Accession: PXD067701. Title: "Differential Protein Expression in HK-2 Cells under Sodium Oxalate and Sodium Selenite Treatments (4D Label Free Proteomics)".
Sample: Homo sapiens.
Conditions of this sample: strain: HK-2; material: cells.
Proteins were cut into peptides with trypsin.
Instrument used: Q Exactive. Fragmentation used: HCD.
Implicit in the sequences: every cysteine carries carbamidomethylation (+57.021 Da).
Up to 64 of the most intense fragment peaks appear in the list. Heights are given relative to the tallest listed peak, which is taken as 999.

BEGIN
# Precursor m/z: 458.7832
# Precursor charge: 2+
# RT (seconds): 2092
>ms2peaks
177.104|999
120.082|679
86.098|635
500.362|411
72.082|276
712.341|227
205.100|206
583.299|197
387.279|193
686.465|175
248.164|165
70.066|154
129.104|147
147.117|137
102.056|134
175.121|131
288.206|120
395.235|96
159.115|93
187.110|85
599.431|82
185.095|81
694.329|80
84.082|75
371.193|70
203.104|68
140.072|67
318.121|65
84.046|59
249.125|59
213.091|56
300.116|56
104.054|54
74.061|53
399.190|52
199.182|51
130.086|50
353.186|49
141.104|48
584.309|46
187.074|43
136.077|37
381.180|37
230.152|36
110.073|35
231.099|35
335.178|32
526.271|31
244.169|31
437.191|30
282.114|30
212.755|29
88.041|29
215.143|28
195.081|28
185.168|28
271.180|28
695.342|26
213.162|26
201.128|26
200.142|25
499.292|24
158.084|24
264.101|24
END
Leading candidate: ETSVLVLR (99%)
Elemental formula: C40H73N11O13; Mass error: +14.1 ppm; Intensity explained: 35%; Bonds covered: 6 of 7; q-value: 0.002; Stretches of unproven order: E1-T2
Peak assignments: immonium V 72.082; immonium T 74.061; immonium E-H2O 84.046; immonium L/I 86.098; a(1) 102.056; y(1) 175.121; a(2) 203.104; b(2)-H2O 213.091; b(2) 231.099; y(2)-NH3 271.180; y(2) 288.206; y(3) 387.279; b(4)-H2O 399.190; y(4) 500.362; y(5) 599.431; y(6) 686.465